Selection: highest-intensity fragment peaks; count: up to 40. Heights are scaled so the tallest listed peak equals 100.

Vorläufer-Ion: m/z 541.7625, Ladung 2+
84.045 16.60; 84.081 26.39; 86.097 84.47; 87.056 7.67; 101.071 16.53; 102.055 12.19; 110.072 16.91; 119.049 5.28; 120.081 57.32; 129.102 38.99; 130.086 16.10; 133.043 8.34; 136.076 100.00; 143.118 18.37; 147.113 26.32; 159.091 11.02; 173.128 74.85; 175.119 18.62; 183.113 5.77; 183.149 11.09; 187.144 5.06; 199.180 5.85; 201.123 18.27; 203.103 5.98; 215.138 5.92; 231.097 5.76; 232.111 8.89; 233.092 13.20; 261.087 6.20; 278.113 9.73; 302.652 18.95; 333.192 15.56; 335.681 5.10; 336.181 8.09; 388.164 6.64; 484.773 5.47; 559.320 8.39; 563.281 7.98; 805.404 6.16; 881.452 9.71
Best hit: YNLETEWK (confidence 0.99)
Chemical formula: C50H71N11O16; Monoisotopic mass: 1081.5080 Da; Matched intensity: 51%; Backbone bonds with an ion: 4 of 7; Source protein: Dynamin-like GTPase OPA1, mitochondrial (EmuJ_000255200, A0A087W299); Location: 443-450; Taxon: Echinococcus multilocularis; Observed mass: 1081.510 Da
Ion assignments: 147.113 -> y1, 333.192 -> y2, 563.281 -> y4, 805.404 -> y6, 278.113 -> b2, 129.102 -> y1-H2O, 130.086 -> y1-NH3, 261.087 -> b2-NH3, 84.045 -> imm. E-H2O, 84.081 -> imm. K-NH3, 86.097 -> imm. L/I, 87.056 -> imm. N, 102.055 -> imm. E, 136.076 -> imm. Y, 159.091 -> imm. W

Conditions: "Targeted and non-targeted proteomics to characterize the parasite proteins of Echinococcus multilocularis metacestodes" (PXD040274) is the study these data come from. In terms of species, the sample is from Echinococcus multilocularis. Vesicle tissue lysed in 8 M urea, reduced, alkylated, short SDS-PAGE, lane cut into five slices, in-gel trypsin digestion; nanoLC C18 40-min gradient on Q Exactive, data-dependent top-10 label-free acquisition. Conditions of this sample: material: metacestode vesicle tissue; method: nanoLC C18, Q Exactive, data-dependent label-free. The digestion used trypsin. Dissociation method: HCD.